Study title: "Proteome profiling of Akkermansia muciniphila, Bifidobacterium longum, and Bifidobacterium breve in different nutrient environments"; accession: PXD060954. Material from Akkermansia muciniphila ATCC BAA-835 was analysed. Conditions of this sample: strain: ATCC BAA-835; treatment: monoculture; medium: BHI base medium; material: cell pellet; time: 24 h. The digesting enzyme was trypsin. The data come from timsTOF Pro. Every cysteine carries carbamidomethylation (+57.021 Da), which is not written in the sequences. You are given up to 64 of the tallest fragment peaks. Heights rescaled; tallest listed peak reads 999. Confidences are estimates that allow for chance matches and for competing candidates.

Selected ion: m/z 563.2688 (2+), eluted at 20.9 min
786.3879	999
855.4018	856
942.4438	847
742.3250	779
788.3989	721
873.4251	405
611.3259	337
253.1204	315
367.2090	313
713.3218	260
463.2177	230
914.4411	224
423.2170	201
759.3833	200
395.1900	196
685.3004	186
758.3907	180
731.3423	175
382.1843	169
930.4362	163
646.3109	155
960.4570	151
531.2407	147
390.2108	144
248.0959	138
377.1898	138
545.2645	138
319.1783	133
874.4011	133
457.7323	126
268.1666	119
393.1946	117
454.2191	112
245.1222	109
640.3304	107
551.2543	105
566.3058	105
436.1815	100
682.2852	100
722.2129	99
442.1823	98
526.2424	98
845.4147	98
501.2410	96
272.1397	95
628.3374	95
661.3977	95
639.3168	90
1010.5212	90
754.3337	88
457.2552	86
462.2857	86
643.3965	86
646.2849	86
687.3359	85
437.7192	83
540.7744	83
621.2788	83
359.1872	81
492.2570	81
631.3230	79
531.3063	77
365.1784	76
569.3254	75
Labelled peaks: 786.3879 (b(7)), 855.4018 (b(8)-H2O), 942.4438 (b(9)-H2O), 873.4251 (b(8)), 611.3259 (a(6)), 253.1204 (y(2)), 713.3218 (y(6)-H2O), 731.3423 (y(6)), 382.1843 (internal-HPF), 960.4570 (b(9)), 377.1898 (b(4)-H2O), 639.3168 (b(6)), 492.2570 (b(5))
Proposed sequence: LGSHPFFSSF
Probability correct: 99%
PTMs: none
Monoisotopic mass: 1124.5291 Da
Matched intensity: 39%
Backbone bonds with an ion: 6 of 9
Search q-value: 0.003
From protein: Diadenylate cyclase (dacA, B2UNC7)
Taxon: Akkermansia muciniphila
Peptide ends: one end was not made by the enzyme